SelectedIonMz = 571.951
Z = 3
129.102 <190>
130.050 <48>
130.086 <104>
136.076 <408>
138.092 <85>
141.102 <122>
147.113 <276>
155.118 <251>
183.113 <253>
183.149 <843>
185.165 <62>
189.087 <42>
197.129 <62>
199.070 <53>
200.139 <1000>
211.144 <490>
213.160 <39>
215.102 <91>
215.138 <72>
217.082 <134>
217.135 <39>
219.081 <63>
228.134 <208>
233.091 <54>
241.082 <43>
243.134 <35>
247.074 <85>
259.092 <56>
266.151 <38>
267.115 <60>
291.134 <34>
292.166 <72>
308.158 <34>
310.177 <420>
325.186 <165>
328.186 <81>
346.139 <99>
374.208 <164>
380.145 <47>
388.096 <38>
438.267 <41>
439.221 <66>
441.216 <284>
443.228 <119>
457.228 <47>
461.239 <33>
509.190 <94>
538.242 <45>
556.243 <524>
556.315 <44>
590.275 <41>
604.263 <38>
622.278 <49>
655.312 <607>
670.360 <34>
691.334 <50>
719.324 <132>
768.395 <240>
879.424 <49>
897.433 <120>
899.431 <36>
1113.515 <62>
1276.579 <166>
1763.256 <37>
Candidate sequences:
1. NLPIYSEEIVDMYK, confident
Modifications: none
Chemical formula: C78H120N16O25S
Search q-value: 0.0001
From protein: Myosin-9 (Myh9, Q62812)
Measured neutral mass: 1712.831 Da
Marked peaks: y1-18 (129.102), y1-17 (130.086), immonium Y (136.076), y1 (147.113), internal LP-28 (183.149), internal IV-28 (185.165), internal SE-28 (189.087), internal SE-18 (199.070), a2 (200.139), internal LP (211.144), internal IV (213.160), internal VD (215.102), internal EI-28 (215.138), internal SE (217.082), internal DM-28 (219.081), b2 (228.134), internal EE-18 (241.082), internal EI (243.134), internal DM (247.074), internal EE (259.092), y2-18 (292.166), b3-17 (308.158), y2 (310.177), b3 (325.186), internal IVD (328.186), internal PIY (374.208), internal YSE (380.145), b4 (438.267), y3 (441.216), internal EIVD (457.228), internal PIYS (461.239), internal YSEE (509.190), y4 (556.243), y5 (655.312), b6-18 (670.360), internal PIYSEE (719.324), y6 (768.395), y7-18 (879.424), y7 (897.433), y9 (1113.515), y10 (1276.579)

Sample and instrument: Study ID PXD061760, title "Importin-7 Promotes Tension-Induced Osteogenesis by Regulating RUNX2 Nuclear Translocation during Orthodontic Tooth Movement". The sample material stems from Rattus norvegicus. The sample: material: bone marrow mesenchymal stem cells (lysate); pull-down: anti-IPO7 antibody; extract: immunoprecipitate. Proteins were subjected to digestion with trypsin. Acquired on Q Exactive. The peak lists were processed by MaxQuant, which moves fragments of known charge to their 1+ m/z.